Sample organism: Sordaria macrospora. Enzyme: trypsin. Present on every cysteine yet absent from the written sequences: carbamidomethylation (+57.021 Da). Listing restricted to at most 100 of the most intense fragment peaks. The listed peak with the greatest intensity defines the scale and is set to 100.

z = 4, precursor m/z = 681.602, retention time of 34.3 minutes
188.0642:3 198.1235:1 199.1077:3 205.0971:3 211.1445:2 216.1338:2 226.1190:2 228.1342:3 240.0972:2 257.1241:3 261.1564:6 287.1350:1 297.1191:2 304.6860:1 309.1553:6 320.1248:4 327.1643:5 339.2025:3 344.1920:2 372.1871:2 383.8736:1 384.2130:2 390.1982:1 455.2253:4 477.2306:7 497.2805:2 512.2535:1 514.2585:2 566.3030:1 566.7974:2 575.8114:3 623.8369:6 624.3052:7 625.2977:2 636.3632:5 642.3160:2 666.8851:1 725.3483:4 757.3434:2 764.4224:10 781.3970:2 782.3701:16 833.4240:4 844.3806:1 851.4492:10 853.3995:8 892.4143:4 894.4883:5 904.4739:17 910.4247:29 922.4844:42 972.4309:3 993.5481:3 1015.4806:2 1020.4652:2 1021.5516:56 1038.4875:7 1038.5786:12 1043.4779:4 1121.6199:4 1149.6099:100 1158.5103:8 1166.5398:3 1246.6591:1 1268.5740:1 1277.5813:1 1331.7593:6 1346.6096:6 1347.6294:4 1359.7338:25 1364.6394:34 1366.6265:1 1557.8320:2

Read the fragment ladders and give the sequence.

With a charge of 4+, the precursor at m/z 681.602 amounts to 2722.379 Da as a neutral molecule.

y series, C-terminal residue first, counted from water plus a proton (19.018):
y2 261.1564: +242.1386 = a gap consistent with E + L/I, or K + N
y3 390.1982: +129.0418 = E
y4 477.2306: +87.0324 = S
y5 624.3052: +147.0746 = F
y6 725.3483: +101.0431 = T
y7 782.3701: +57.0218 = G
y8 853.3995: +71.0294 = A
y9 910.4247: +57.0252 = G
y10 1038.4875: +128.0628 = Q
y11 1166.5398: +128.0523 = Q
y13 1364.6394: +198.0996 = a gap consistent with P + T
Last y -> MH+ (whole peptide): 1358.75 = a gap, not read here

b ladder, starting at 1.007 for a proton, read from the N-terminus:
b? 636.3632: +635.3559 = a gap, not read here
b? 764.4224: +128.0592 = Q
b? 851.4492: +87.0268 = S
b? 922.4844: +71.0352 = A
b? 1021.5516: +99.0672 = V
b? 1149.6099: +128.0583 = Q
b? 1246.6591: +97.0492 = P
b? 1359.7338: +113.0747 = L/I
b? 1557.8320: +198.0982 = a gap consistent with P + T

Result: {635.3559}QSAVQPL{198.0982}QQGAGTFSE{242.1386}, incomplete where a mass is shown. L stands for leucine or isoleucine, which have the same mass.

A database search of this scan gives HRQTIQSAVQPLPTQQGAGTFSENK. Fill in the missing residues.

635.3559 = HRQTI (calculated 635.350)
198.0982 = PT (calculated 198.100)
242.1386 = NK (calculated 242.138)
Peptide mass: 2722.379 Da (calculated).

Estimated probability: 99%
Fragment matches: 261.1564 -> y2, 390.1982 -> y3, 477.2306 -> y4, 624.3052 -> y5, 725.3483 -> y6, 782.3701 -> y7, 853.3995 -> y8, 910.4247 -> y9, 1038.4875 -> y10, 1166.5398 -> y11, 1364.6394 -> y13, 636.3632 -> b5, 764.4224 -> b6, 851.4492 -> b7, 922.4844 -> b8, 1021.5516 -> b9, 1149.6099 -> b10, 383.8736 -> b10^3+, 1246.6591 -> b11, 623.8369 -> b11^2+, 1359.7338 -> b12, 1557.8320 -> b14, 372.1871 -> y3-18, 892.4143 -> y9-18, 1020.4652 -> y10-18, 625.2977 -> y12-18^2+, 1346.6096 -> y13-18, 1347.6294 -> y13-17, 833.4240 -> b7-18, 904.4739 -> b8-18, 566.3030 -> b10-18^2+, 566.7974 -> b10-17^2+, 894.4883 -> a8, 1121.6199 -> a10, 1331.7593 -> a12, 198.1235 -> QP-28 internal, 199.1077 -> PT internal, 211.1445 -> PL internal, 226.1190 -> QP internal, 228.1342 -> VQ internal, 257.1241 -> QQ internal, 287.1350 -> QSA internal, 309.1553 -> PTQ-18 internal, 327.1643 -> PTQ internal, 339.2025 -> QPL internal, 455.2253 -> PTQQ internal